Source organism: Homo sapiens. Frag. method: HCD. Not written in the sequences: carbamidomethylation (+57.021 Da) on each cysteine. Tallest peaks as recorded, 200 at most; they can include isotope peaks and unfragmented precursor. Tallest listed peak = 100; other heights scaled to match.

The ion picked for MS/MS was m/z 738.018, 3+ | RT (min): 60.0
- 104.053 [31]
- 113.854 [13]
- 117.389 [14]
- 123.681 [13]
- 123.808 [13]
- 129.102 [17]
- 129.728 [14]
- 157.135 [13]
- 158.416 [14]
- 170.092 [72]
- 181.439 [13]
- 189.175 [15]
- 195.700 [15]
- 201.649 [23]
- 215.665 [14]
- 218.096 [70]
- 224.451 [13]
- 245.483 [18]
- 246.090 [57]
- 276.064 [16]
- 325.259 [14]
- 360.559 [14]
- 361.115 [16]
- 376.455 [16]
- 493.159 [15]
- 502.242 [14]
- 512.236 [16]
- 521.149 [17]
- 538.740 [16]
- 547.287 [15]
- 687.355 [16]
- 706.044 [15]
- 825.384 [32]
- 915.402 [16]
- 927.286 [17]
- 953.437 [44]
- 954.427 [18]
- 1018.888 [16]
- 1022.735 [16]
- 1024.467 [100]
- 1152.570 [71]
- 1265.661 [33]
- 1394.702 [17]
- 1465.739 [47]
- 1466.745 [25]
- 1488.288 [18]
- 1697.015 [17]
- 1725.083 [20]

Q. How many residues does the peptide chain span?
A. 19 amino acid residues.

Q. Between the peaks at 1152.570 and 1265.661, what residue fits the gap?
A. The observed gap, 113.091, agrees with the residue mass of leucine or isoleucine (L/I), 113.084.

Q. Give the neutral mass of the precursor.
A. By the relation M = (m/z − 1.00728) × 3, M is 2211.032 Da.

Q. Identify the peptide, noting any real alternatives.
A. NMDCIIAEIKAQYDDVASR
Confidence: almost certain

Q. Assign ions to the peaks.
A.
mz,ion
104.053,imm(M)
218.096,a2
246.090,b2
276.064,int DC
361.115,b3
493.159,a4
521.149,b4
547.287,y5
825.384,y7
953.437,y8
1024.467,y9
1152.570,y10
1265.661,y11
1394.702,y12
1465.739,y13
1466.745,y13 iso1

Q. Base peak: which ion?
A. Identity of m/z 1024.467: y9 - the last 9 residues (AQYDDVASR), charge 1+.